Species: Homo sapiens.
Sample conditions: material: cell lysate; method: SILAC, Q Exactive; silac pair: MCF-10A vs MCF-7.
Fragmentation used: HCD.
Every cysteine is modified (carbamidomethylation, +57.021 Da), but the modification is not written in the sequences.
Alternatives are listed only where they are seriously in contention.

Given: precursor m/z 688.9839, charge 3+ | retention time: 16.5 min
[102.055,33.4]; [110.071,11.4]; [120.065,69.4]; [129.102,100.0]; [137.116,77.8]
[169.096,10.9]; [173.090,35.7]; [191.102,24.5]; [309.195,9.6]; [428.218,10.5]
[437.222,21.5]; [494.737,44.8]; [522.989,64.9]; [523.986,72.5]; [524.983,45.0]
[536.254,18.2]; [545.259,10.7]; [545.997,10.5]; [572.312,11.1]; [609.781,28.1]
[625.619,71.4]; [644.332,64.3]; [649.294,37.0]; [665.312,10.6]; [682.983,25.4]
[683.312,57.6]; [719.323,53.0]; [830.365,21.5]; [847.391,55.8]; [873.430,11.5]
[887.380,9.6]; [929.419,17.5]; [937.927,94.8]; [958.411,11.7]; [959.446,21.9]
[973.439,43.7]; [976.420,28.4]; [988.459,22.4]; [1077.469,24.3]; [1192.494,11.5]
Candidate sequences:
1. TGREKATEDTEQGREGEAT	90%
Theoretical neutral mass: 2063.9356 Da; Precursor error: -2.8 ppm; Matched intensity: 57%; Cleavages seen: 8 of 18; From protein: Protein AHNAK2 (AHNAK2, Q8IVF2); Taxon: Homo sapiens; Observed mass: 2063.930 Da; Order taken from the database: T1-K5, A6-E8, G13-E17
Fragment matches: y1-H2O (102.055); y1 (120.065); y2-H2O (173.090); y2 (191.102); b8-H2O++ (428.218); b8++ (437.222); b9++ (494.737); b10-H2O++ (536.254); b10++ (545.259); b5 (572.312); b11++ (609.781); b12-NH3++ (665.312); parent-H2O+++ (682.983); parent-NH3+++ (683.312); y7 (719.323); y8-NH3 (830.365); y8 (847.391); b8 (873.430); b17-NH3++ (929.419); b17++ (937.927); y9-H2O (958.411); b18++ (973.439); y9 (976.420); b9 (988.459); y10 (1077.469); y11 (1192.494)